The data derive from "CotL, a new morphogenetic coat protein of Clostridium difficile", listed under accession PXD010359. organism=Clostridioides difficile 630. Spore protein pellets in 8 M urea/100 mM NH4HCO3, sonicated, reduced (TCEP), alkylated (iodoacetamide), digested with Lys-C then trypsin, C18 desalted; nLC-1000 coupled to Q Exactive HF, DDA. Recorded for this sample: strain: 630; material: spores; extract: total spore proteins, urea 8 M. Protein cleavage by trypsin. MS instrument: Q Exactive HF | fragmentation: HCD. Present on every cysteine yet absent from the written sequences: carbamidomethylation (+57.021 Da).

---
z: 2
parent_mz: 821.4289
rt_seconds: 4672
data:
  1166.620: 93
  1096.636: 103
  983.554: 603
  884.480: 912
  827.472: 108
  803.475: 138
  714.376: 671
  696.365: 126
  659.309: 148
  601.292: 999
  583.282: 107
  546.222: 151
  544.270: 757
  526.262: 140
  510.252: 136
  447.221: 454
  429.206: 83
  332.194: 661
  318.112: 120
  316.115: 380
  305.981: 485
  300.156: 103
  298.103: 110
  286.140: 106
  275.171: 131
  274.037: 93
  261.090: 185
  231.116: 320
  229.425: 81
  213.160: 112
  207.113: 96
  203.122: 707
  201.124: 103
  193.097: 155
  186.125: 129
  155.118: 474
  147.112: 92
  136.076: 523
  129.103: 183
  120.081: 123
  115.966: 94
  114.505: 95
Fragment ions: 147.112 -> y1; 275.171 -> y3; 332.194 -> y4; 447.221 -> y5; 544.270 -> y6; 601.292 -> y7; 714.376 -> y8; 827.472 -> y9; 884.480 -> y10; 983.554 -> y11; 1096.636 -> y12; 231.116 -> b2; 546.222 -> b5; 659.309 -> b6; 129.103 -> y1-H2O; 186.125 -> y2-H2O; 203.122 -> a2; 213.160 -> IV internal; 261.090 -> ME internal; 298.103 -> EGE-H2O internal; 300.156 -> GEI internal; 316.115 -> EGE internal; 318.112 -> MEG internal
Assignment: VMEGEIVGILGPN(+0.98)GAGK
Confidence in the match: 98%
Next best: none
PTMs: deamidation on N13; Calculated monoisotopic mass: 1640.8444 Da; Precursor mass error: -0.7 ppm; Intensity explained: 71%; Backbone bonds with an ion: 12 of 16; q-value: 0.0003; Protein: ABC-type transport system, ATP-binding protein (CD630_16140, Q186G9); Residues: 47-63; Organism: Clostridioides difficile; Observed mass: 1640.843 Da; Residues whose order the peaks leave open: V1-M2, E3-E5, A15-G16